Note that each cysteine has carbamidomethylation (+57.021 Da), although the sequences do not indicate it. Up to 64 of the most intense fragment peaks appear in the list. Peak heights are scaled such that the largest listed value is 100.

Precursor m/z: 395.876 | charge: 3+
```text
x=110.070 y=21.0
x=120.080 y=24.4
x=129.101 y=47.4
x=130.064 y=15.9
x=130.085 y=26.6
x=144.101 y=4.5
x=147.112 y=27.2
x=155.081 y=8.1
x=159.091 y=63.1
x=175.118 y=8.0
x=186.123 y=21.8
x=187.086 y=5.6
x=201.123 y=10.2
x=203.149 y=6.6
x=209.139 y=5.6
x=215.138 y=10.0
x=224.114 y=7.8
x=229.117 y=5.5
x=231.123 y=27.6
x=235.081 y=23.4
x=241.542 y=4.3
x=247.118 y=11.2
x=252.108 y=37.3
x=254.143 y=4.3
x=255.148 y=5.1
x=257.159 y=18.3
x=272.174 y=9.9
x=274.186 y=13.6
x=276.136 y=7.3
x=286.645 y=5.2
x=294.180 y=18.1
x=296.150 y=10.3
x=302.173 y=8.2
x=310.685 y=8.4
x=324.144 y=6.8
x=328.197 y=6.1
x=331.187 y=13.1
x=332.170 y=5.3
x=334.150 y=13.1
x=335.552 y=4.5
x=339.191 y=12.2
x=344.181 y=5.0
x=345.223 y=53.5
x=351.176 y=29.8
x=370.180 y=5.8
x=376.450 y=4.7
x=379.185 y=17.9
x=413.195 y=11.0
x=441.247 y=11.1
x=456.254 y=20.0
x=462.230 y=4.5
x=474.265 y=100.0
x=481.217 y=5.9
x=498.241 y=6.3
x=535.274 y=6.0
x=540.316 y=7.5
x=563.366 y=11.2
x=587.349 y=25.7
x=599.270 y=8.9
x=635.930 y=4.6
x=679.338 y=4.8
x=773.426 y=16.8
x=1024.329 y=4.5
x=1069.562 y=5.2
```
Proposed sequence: M(ox)KHWIEAAR(me2) - very likely
Theoretical neutral mass: 1184.6124 Da; Matched intensity: 45%; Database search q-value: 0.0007; Order not shown by the fragments: M1-K2
Explained peaks: 474.265 y4, 159.091 immonium W, 345.223 y3, 587.349 y5, 186.123 y1-NH3, 110.070 immonium H, 456.254 y4-H2O, 257.159 y2-NH3, 294.180 y5(2+), 773.426 y6, 274.186 y2, 413.195 b3, 296.150 internal HW-CO, 599.270 b4, 276.136 b2, 324.144 internal HW, 203.149 y1, 328.197 y3-NH3, 535.274 b4-CH4SO

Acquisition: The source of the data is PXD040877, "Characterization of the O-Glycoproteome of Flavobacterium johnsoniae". Organism: Flavobacterium johnsoniae UW101. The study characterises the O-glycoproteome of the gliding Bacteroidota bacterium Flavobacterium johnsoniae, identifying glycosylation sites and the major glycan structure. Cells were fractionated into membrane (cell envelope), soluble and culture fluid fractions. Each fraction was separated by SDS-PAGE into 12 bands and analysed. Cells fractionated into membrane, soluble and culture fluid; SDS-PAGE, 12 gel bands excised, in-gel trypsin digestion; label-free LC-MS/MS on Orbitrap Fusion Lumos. Enzymatic digestion was performed using trypsin. Instrument of acquisition: Orbitrap Fusion Lumos.